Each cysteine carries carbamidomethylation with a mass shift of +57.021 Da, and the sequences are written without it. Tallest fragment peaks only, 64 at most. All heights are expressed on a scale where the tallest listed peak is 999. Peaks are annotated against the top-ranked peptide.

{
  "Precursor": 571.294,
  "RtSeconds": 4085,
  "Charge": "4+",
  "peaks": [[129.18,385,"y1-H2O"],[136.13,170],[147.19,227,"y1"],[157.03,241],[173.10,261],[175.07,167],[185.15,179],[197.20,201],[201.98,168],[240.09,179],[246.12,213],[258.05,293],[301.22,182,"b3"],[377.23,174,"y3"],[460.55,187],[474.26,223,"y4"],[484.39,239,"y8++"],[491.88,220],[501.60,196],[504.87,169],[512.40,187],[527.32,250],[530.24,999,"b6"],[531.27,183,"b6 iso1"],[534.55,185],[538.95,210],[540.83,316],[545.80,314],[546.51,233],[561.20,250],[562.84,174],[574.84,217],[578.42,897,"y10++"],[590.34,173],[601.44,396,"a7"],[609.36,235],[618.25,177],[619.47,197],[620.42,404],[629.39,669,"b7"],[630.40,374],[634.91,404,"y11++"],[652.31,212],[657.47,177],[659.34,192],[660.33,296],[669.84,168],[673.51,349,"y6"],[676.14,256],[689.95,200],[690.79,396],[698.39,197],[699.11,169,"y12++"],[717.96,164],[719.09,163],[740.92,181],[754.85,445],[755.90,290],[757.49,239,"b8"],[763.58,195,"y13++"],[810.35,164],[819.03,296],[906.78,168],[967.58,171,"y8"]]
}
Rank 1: SRGDGGVQEQLSTFFKAPMVK
Estimated confidence: high, 99%
Runners-up: none
Molecular formula: C100H160N28O31S | Matched intensity: 36% | Protein match: Inositol-3-phosphate synthase (BK022_13930, A0A1S1P4I2) | Protein positions: 353-373 | Organism: Methylorubrum extorquens | Observed mass: 2281.147 Da | Stretches of unproven order: S1-G3, D4-G6, S12-T13, K16-A17, M19-V20

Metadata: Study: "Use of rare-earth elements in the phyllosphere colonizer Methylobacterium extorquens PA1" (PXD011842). The analysed material came from Methylorubrum extorquens PA1. The sample: strain: PA1; material: bacterial cells. The protein sample was treated with trypsin for digestion. MS instrument: Orbitrap Fusion | fragmentation: HCD. Fragment tolerance: 0.5 m/z.